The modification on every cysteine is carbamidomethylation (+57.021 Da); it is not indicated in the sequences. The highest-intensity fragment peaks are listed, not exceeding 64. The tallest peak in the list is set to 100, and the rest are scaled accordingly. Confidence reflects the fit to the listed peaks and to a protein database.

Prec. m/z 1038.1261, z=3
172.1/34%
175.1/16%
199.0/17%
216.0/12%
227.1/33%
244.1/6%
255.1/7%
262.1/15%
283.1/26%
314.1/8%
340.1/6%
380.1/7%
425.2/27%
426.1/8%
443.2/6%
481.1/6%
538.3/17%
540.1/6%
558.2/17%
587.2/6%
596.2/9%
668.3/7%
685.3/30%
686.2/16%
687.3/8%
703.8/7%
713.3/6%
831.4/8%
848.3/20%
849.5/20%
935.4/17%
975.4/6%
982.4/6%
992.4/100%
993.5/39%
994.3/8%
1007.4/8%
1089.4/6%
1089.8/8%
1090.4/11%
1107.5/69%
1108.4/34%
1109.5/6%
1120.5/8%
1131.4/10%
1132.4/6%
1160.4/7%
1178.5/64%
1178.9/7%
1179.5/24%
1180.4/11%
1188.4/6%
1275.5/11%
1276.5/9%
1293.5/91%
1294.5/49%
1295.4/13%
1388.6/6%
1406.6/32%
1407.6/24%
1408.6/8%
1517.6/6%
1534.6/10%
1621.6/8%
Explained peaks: nothing assigned
Call: not identified
Measured neutral mass: 3111.356 Da

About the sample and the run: Proteolysis: trypsin. Fragmentation by HCD. Low-resolution MS/MS; allow 0.5 m/z on fragment masses.